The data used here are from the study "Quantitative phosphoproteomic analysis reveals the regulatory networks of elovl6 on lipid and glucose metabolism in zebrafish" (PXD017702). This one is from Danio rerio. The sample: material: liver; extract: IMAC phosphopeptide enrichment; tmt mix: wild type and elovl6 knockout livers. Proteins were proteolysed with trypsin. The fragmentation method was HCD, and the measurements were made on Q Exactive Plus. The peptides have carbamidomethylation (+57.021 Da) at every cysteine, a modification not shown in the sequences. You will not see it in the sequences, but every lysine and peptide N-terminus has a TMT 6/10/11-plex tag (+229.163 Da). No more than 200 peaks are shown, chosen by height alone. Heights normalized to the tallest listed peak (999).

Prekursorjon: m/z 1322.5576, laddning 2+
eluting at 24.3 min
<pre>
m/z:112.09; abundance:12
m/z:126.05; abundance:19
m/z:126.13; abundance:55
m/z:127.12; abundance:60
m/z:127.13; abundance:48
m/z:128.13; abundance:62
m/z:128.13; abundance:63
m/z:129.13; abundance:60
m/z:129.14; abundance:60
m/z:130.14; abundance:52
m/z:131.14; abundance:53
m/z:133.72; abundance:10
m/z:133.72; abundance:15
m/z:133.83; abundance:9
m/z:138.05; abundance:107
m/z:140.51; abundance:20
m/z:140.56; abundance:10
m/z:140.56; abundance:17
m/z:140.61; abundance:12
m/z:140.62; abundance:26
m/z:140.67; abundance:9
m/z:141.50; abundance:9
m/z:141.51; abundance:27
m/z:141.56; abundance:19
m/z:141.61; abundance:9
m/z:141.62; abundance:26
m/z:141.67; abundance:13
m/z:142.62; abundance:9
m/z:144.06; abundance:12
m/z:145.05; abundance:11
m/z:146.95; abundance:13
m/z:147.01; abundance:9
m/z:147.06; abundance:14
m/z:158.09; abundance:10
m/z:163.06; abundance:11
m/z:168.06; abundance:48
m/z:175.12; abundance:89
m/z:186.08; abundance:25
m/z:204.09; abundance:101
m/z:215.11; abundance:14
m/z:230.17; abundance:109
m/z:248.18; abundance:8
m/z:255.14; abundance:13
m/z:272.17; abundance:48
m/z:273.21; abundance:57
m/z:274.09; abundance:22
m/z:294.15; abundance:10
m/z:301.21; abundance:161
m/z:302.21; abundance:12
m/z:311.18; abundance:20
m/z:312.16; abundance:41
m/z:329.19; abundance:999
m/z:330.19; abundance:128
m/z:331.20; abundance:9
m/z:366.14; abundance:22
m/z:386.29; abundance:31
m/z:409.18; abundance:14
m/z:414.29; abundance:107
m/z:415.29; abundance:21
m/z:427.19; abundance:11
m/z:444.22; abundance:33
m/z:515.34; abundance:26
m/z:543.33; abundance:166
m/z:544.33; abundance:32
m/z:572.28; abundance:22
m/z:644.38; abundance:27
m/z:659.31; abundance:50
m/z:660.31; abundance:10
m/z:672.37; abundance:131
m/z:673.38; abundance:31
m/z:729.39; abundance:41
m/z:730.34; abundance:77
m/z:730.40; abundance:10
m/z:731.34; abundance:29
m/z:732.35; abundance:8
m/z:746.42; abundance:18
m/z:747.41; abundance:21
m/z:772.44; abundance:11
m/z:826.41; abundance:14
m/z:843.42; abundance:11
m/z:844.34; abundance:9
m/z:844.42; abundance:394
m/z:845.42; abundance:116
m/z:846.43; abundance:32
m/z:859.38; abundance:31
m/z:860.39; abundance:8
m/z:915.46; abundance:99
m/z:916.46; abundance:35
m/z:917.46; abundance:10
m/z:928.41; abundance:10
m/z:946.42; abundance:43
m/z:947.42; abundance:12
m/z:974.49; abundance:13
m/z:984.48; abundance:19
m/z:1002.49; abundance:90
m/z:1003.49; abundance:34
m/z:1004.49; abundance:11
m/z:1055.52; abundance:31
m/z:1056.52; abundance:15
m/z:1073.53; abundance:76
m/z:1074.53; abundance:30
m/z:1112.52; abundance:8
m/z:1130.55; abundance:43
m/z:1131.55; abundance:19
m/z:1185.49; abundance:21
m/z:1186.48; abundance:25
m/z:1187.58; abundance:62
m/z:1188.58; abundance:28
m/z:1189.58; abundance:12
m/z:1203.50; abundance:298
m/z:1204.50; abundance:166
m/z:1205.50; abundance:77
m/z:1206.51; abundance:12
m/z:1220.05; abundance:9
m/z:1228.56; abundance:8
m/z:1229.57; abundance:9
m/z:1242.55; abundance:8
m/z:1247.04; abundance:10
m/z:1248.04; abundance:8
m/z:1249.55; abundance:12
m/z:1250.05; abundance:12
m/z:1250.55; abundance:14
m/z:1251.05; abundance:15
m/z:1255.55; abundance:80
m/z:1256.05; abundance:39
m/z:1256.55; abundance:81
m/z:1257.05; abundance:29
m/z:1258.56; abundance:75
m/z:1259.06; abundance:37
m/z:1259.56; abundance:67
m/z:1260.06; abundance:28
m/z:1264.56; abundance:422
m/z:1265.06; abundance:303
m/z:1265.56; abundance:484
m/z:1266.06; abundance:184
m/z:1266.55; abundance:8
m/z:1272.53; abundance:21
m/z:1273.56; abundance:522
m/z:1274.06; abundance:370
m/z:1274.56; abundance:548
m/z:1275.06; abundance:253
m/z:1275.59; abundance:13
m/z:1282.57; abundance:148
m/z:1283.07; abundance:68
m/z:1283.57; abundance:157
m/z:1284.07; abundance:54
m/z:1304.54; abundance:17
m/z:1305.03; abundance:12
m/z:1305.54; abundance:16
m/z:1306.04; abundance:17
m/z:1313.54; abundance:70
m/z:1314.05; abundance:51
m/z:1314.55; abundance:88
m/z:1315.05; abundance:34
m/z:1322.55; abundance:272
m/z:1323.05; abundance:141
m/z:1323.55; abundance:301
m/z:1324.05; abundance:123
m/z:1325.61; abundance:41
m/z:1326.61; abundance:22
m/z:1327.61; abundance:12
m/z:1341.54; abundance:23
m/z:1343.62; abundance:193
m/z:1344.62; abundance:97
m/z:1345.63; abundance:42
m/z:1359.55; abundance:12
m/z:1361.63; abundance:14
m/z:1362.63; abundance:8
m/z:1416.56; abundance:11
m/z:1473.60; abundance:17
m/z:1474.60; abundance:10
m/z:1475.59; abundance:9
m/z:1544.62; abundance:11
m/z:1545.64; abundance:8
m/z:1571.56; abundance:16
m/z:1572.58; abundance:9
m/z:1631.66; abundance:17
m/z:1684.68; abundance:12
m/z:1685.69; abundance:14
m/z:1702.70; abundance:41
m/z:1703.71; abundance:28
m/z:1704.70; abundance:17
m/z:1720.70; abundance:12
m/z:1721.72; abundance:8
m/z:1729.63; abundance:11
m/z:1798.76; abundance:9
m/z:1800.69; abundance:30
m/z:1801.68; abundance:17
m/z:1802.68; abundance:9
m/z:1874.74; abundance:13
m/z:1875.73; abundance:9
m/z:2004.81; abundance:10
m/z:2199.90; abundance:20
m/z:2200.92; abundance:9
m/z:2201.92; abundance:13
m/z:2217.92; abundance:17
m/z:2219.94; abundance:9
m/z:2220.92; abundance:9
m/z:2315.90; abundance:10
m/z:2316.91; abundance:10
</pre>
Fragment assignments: y1 +R = 175.12 | y2 +P = 272.17 | y3 +G = 329.19 | y4 +D = 444.22 | y5 +Q = 572.28 | y6 +S = 659.31 | y7 +A = 730.34 | y8 +E = 859.38 | y9 +S = 946.42 | y11 +PC = 1203.50 | y15 = 1571.56 | y17 +SA = 1729.63 | y18 +A = 1800.69 | b1 +A = 301.21 | b2 +L = 414.29 | b3 +E = 543.33 | b4 +E = 672.37 | b5 +G = 729.39 | b6 +D = 844.42 | b7 +A = 915.46 | b8 +S = 1002.49 | b9 +A = 1073.53 | b10 +G = 1130.55 | b11 +G = 1187.58 | b21 = 2315.90 | y1-NH3 = 158.09 | y2-NH3 = 255.14 | y3-H2O = 311.18 | y3-NH3 = 312.16 | y4-NH3 = 427.19 | y9-H2O = 928.41 | y11-H2O = 1185.49 | y11-NH3 = 1186.48 | y12-H3PO4 = 1272.53 | y13-H3PO4 = 1359.55 | y14-H3PO4 = 1416.56 | y15-H3PO4 = 1473.60 | y16-H3PO4 = 1544.62 | y17-H3PO4 = 1631.66 | y18-H3PO4 = 1702.70 | y20-H3PO4 = 1874.74 | b6-H2O = 826.41 | b8-H2O = 984.48 | b9-H2O = 1055.52 | b13-H3PO4 = 1343.62 | b21-H3PO4 = 2217.92 | a1 = 273.21 | a2 = 386.29 | a3 = 515.34 | a4 = 644.38 | a8 = 974.49 | p-H3PO4(2+) = 1273.56 | p-H2O(2+) = 1313.54 | p(2+) = 1322.55 | immonium R-NH3 = 112.09 | whole tag = 230.17 | reporter ion = 126.13 | reporter ion = 127.12 | reporter ion = 127.13 | reporter ion = 128.13 | reporter ion = 128.13 | reporter ion = 129.13 | reporter ion = 129.14 | reporter ion = 130.14 | reporter ion = 131.14 | b1+i = 302.21 | y3+i = 330.19 | y3+2i = 331.20 | b2+i = 415.29 | b3+i = 544.33 | y6+i = 660.31 | b4+i = 673.38 | b5+i = 730.40 | y7+i = 731.34 | y7+2i = 732.35 | b6+i = 845.42 | b6+2i = 846.43 | y8+i = 860.39 | b7+i = 916.46 | b7+2i = 917.46 | y9+i = 947.42 | b8+i = 1003.49 | b8+2i = 1004.49 | b9-H2O+i = 1056.52 | b9+i = 1074.53 | b10+i = 1131.55 | b11+i = 1188.58 | b11+2i = 1189.58 | y11+i = 1204.50 | y11+2i = 1205.50 | y11+3i = 1206.51 | p-H3PO4(2+)+i = 1274.06 | p-H3PO4(2+)+2i = 1274.56 | p-H3PO4(2+)+3i = 1275.06 | p-H2O(2+)+i = 1314.05 | p-H2O(2+)+2i = 1314.55 | p-H2O(2+)+3i = 1315.05 | p(2+)+i = 1323.05 | p(2+)+2i = 1323.55 | p(2+)+3i = 1324.05 | b13-H3PO4+i = 1344.62 | b13-H3PO4+2i = 1345.63 | y15-H3PO4+i = 1474.60 | y15-H3PO4+2i = 1475.59 | y16-H3PO4+i = 1545.64 | y15+i = 1572.58 | y18-H3PO4+i = 1703.71 | y18-H3PO4+2i = 1704.70 | y18+i = 1801.68 | y18+2i = 1802.68 | y20-H3PO4+i = 1875.73 | b21+i = 2316.91
Best candidate: ALEEGDASAGGSS[Phospho]PCSEASQDGPR (0.95)
Modified residues: phosphorylation on S13
Precursor error: +1.8 ppm
Bond coverage: 21 of 23
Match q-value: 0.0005
Protein: Formin-binding protein 4 (fnbp4, F1QGN0)
Position in protein: 357-380
Taxon: Danio rerio
Order not fixed by the main ion series: S12-S13, P14-C15